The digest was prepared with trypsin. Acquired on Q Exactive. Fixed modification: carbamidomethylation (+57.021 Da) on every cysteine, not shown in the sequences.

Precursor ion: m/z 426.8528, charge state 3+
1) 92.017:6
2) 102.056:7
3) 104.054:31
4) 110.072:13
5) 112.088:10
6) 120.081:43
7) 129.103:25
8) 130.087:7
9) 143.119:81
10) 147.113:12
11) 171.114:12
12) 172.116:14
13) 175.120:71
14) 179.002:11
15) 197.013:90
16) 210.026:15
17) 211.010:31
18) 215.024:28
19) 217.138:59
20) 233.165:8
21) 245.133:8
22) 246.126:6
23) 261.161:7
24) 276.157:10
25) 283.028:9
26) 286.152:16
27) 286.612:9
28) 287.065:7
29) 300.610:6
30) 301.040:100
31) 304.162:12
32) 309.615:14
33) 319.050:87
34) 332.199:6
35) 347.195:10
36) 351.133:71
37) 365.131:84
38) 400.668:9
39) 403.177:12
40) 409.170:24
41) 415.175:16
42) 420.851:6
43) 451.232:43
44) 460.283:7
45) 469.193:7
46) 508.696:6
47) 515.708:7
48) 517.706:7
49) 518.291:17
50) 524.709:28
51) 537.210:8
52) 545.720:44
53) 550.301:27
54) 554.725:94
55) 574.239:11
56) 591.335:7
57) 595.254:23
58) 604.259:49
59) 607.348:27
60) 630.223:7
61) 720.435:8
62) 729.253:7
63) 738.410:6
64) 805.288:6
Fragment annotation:
y_1	175.120
y_2	304.162
y_3	451.232
y_4	550.301
y_7^2	469.193
y_9^2	554.725
y_10^2	604.259
y_10^3	403.177
b_2	171.114
b_7	729.253
y_2-H2O	286.152
y_8-NH3^2	517.706
y_9-H2O^2	545.720
y_10-H2O^2	595.254
a_2	143.119
precursor-H2O^3	420.851
immonium E	102.056
immonium R-NH3	112.088
immonium F	120.081
Ranking:
  AVGNYGEVFER plus a calcium ion in place of two protons (+37.947 Da), site not determined - 0.90
Observed mass: 1277.537 Da